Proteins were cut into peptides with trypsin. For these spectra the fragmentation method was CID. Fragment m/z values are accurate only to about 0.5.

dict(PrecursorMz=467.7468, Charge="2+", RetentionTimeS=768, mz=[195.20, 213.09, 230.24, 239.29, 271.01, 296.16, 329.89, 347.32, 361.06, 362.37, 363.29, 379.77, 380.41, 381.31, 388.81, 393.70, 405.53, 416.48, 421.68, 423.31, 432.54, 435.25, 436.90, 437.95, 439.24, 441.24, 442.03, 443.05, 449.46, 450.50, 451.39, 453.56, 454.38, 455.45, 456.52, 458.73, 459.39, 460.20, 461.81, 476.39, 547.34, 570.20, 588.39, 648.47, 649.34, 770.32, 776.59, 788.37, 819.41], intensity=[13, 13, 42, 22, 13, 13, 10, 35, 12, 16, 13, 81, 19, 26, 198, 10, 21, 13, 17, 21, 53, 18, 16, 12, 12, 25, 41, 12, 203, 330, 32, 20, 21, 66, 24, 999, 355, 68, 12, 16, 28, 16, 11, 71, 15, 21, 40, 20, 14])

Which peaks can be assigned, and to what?
347.32 [y3]; 379.77 [y7-H2O++]; 388.81 [y7++]; 432.54 [y8++]; 441.24 [b5-H2O]; 458.73 [precursor-H2O++]; 547.34 [y5]; 648.47 [y6]; 649.34 [y6 isotope]; 770.32 [b8-H2O]; 776.59 [y7]

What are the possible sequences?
{"ASQTAESIK": "high"}

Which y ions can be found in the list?
y3, y5, y6, y7 and y8.